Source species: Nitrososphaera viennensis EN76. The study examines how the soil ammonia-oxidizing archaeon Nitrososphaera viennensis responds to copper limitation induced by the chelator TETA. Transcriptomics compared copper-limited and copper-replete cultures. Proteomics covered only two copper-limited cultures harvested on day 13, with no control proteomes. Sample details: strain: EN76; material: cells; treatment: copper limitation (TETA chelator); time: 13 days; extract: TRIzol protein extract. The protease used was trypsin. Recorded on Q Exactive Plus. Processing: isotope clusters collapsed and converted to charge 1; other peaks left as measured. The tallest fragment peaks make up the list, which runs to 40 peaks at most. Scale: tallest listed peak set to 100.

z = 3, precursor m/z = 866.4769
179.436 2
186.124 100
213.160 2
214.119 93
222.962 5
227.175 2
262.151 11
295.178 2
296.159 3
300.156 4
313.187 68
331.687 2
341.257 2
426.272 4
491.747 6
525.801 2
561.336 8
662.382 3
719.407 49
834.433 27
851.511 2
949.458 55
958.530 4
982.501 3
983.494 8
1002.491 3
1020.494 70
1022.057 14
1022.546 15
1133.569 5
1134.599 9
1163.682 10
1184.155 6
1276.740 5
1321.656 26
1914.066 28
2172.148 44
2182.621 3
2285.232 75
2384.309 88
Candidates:
1) NVVLEEPIRIITSLADDGTSLVSR 99%
Modifications: none
Calculated monoisotopic mass: 2596.4072 Da
Error: +0.6 ppm
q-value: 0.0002
Species: Nitrososphaera viennensis
Observed mass: 2596.409 Da
Ions assigned:
179.436 2 unknown
186.124 100 a2
213.160 2 internal VL
214.119 93 b2
222.962 5 unknown
227.175 2 internal II
262.151 11 y2
295.178 2 b3-H2O
296.159 3 b3-NH3
300.156 4 internal LAD
313.187 68 b3
331.687 2 unknown
341.257 2 unknown
426.272 4 b4
491.747 6 unknown
525.801 2 b9^2
561.336 8 y5
662.382 3 y6
719.407 49 y7
834.433 27 y8
851.511 2 unknown
949.458 55 y9
958.530 4 unknown
982.501 3 unknown
983.494 8 unknown
1002.491 3 y10-H2O
1020.494 70 y10
1022.057 14 y19^2
1022.546 15 unknown
1133.569 5 y11
1134.599 9 y21-NH3^2
1163.682 10 b10
1184.155 6 unknown
1276.740 5 unknown
1321.656 26 y13
1914.066 28 y18
2172.148 44 y20
2182.621 3 unknown
2285.232 75 y21
2384.309 88 y22